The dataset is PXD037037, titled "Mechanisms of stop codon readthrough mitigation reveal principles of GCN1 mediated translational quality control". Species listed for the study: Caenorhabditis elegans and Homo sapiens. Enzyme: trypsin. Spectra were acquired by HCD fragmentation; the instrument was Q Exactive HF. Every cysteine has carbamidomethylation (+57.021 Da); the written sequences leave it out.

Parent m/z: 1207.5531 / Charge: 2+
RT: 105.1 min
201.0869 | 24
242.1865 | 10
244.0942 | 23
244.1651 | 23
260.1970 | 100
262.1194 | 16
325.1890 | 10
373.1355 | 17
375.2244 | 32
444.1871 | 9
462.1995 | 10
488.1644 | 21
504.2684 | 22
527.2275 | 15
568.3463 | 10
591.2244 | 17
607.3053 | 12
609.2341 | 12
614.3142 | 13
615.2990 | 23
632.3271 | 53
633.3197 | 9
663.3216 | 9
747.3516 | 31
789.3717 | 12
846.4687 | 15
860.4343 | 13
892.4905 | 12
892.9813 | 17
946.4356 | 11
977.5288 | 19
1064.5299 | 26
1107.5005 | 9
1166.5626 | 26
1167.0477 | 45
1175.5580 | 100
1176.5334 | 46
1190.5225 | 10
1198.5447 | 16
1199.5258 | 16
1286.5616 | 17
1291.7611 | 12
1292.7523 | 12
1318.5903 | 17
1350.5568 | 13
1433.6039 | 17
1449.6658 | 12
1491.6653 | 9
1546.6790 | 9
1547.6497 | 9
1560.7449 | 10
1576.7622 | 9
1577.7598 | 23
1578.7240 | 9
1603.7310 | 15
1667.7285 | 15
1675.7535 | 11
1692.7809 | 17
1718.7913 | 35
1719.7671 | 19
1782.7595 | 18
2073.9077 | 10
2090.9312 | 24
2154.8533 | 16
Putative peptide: EAFNM(ox)IDQNRDGFIDQEDLK
Est. probability: 0.99
PTMs: oxidation on M5
Elemental formula: C102H156N28O38S
Precursor mass error: +2.5 ppm
Matched intensity: 56%
Cleavages seen: 12 of 19
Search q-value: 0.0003
Protein: Myosin regulatory light chain (mlc-4, Q09510)
Species: Caenorhabditis elegans
Measured neutral mass: 2413.092 Da
Stretches of unproven order: E1-A2, F3-N4, Q8-D11, G12-F13, L19-K20
Fragment matches: 201.0869 b2 | 242.1865 y2-H2O | 244.0942 int(DQ) | 260.1970 y2 | 262.1194 int(FN) | 373.1355 int(DQE) | 375.2244 y3 | 444.1871 b4-H2O | 462.1995 b4 | 488.1644 int(DQED) | 504.2684 y4 | 591.2244 b5-H2O | 609.2341 b5 | 614.3142 y5-H2O | 615.2990 y5-NH3 | 632.3271 y5 | 747.3516 y6 | 789.3717 y13^2 | 860.4343 y7 | 1064.5299 y9 | 1107.5005 y18^2 | 1175.5580 precursor-CH4SO^2 | 1198.5447 precursor-H2O^2 | 1350.5568 b11 | 1560.7449 y13-NH3 | 1577.7598 y13 | 1667.7285 b14 | 1675.7535 y14-NH3 | 1692.7809 y14 | 1782.7595 b15